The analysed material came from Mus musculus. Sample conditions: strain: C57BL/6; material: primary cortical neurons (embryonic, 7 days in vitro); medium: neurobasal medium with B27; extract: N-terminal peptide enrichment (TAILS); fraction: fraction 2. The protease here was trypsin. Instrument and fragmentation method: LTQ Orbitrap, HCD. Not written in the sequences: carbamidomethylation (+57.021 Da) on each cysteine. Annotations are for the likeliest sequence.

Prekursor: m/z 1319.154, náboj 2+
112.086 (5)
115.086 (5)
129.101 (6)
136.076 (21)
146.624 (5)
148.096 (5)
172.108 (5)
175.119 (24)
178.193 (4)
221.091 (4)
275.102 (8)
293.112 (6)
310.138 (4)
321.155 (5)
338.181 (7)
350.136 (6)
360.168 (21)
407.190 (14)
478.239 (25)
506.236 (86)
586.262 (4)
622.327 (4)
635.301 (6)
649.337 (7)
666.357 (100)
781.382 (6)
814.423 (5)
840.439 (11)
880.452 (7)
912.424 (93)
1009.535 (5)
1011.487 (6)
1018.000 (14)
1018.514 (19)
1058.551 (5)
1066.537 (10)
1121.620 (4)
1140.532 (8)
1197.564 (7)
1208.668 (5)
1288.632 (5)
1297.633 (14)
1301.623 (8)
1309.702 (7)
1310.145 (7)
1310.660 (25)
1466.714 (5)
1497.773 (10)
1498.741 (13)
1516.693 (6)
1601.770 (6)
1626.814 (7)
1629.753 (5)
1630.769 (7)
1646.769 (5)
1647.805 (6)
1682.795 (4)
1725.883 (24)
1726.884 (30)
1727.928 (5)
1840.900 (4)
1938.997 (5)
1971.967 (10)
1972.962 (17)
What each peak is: imm(R-NH3) at 112.086, imm(Y) at 136.076, y1 at 175.119, internal YG at 221.091, b2-H2O at 275.102, b2 at 293.112, internal PPD at 310.138, y2-NH3 at 321.155, y2 at 338.181, b3 at 350.136, internal PPPD at 407.190, a4 at 478.239, b4 at 506.236, b5-NH3 at 586.262, internal PPPDVE at 635.301, y5-NH3 at 649.337, y5 at 666.357, y6 at 781.382, y7 at 880.452, b8 at 912.424, b9 at 1011.487, y18(2+) at 1018.000, y19(2+) at 1066.537, y9 at 1121.620, b10 at 1140.532, b11 at 1197.564, y10 at 1208.668, y11 at 1309.702, precursor-H2O(2+) at 1310.145, precursor-NH3(2+) at 1310.660, y13 at 1497.773, b14 at 1516.693, a15 at 1601.770, y14 at 1626.814, b15 at 1629.753, b15 M+1 at 1630.769, y15 at 1725.883, y15 M+1 at 1726.884, y16 at 1840.900, b18 at 1971.967, b18 M+1 at 1972.962
Possible identities: {"(+42.01)-SYGRPPPDVEGMTSLKVDNLTYR": "99%"}
Matched intensity: 79%
Cleavages seen: 18 of 22
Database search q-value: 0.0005
Species: Mus musculus